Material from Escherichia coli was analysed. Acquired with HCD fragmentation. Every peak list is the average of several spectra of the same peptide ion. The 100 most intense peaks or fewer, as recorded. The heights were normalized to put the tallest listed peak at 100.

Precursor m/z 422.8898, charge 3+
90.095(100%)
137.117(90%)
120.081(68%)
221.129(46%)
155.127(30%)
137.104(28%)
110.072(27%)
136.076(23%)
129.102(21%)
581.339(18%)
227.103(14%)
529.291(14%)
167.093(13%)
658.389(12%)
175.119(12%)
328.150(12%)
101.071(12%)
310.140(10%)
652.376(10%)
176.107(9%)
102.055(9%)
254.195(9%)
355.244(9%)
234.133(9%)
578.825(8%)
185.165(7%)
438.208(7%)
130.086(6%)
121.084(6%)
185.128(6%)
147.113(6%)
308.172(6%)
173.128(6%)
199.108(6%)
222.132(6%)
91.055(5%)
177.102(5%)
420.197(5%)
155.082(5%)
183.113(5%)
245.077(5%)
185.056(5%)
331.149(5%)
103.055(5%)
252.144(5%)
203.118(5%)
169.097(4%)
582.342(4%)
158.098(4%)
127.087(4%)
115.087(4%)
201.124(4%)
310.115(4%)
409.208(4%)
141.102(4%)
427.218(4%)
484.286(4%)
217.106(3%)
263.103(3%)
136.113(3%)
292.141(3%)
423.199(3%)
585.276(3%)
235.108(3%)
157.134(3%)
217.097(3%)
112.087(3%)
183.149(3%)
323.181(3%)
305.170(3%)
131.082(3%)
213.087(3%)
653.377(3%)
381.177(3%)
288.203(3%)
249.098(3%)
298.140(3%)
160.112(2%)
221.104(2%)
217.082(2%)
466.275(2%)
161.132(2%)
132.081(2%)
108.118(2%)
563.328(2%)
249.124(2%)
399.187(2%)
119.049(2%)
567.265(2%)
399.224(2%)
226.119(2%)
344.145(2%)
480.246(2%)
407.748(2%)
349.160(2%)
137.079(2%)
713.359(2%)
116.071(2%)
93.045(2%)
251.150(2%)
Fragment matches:
| m/z | ion |
|---|---|
| 102.055 | E immonium |
| 120.081 | F immonium |
| 121.084 | F immonium isotope |
| 137.117 | y(1)-H2O |
| 155.127 | y(1) |
| 221.129 | a(2) |
| 222.132 | a(2) isotope |
| 234.133 | y(4)-NH3++ |
| 249.124 | b(2) |
| 254.195 | y(2) |
| 298.140 | internal APE |
| 310.140 | internal PET-H2O |
| 323.181 | internal DK[+8.0142]A |
| 328.150 | internal PET |
| 355.244 | y(3) |
| 399.187 | internal APET |
| 427.218 | internal PETV |
| 438.208 | internal DDK[+8.0142]A |
| 466.275 | y(4)-H2O |
| 484.286 | y(4) |
| 563.328 | y(5)-H2O |
| 581.339 | y(5) |
| 582.342 | y(5) isotope |
| 652.376 | y(6) |
| 653.377 | y(6) isotope |
Best hit: TFDDK[+8.0142]APETVK[+8.0142]
Reliability: 99%
Next best: none
Molecular formula: C43[13C]12H87N9[15N]4O20
Share of listed intensity explained: 42%
Bond coverage: 7 of 10
Protein: Peptidyl-prolyl cis-trans isomerase B (ppiB, P23869)